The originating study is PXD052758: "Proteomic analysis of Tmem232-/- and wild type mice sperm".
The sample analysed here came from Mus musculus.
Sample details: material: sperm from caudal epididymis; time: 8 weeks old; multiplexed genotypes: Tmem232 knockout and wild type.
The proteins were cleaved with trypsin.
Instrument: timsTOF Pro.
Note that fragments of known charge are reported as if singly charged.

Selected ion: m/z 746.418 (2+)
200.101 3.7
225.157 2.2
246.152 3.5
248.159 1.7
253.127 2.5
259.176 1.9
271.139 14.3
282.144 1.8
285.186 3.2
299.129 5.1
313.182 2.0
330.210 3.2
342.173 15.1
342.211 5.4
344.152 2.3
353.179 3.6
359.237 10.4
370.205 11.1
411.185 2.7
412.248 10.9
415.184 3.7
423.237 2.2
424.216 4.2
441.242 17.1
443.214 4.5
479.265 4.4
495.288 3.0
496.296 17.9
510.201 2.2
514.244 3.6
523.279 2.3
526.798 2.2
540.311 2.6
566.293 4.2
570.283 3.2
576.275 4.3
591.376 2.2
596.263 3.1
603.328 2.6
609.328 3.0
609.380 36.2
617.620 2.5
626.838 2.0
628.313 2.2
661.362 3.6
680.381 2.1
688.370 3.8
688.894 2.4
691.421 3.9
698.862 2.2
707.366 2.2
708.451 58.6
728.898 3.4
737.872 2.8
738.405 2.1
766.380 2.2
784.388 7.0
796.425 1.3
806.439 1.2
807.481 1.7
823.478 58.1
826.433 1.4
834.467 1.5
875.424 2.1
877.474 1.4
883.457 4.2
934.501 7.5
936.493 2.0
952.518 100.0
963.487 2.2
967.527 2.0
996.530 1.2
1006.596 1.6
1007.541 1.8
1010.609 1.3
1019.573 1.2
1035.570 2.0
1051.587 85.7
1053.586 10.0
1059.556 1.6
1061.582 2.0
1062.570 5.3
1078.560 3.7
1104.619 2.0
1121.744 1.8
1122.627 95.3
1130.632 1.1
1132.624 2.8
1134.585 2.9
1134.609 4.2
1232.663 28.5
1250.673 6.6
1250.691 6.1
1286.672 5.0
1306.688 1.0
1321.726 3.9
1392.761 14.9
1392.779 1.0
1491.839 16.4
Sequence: VAAQAVEDVLHIAR, very strong
Calculated mass: 1490.8205 Da
Explained intensity: 79%
Cleavages seen: 12 of 13
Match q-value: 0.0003
Protein: NAD kinase 2, mitochondrial (Nadk2, Q8C5H8)
Location: 336-349
Labelled peaks: internal AQ at 200.101, y2 at 246.152, internal AAQ at 271.139, internal AAQA at 342.173, y3-NH3 at 342.211, b4-NH3 at 353.179, y3 at 359.237, b4 at 370.205, y7^2 at 412.248, internal AVED at 415.184, b5-H2O at 423.237, b5-NH3 at 424.216, b5 at 441.242, internal VEDV at 443.214, y4-NH3 at 479.265, y4 at 496.296, b6-NH3 at 523.279, b6 at 540.311, y5 at 609.380, y12^2 at 661.362, y13-NH3^2 at 688.370, y6-NH3 at 691.421, y6 at 708.451, b8-H2O at 766.380, b8 at 784.388, y7-NH3 at 806.439, y7 at 823.478, b9 at 883.457, y8-H2O at 934.501, y8 at 952.518, b10 at 996.530, y9 at 1051.587, y10-H2O at 1104.619, y10 at 1122.627, y11-H2O at 1232.663, y11 at 1250.691, y12 at 1321.726, y13 at 1392.761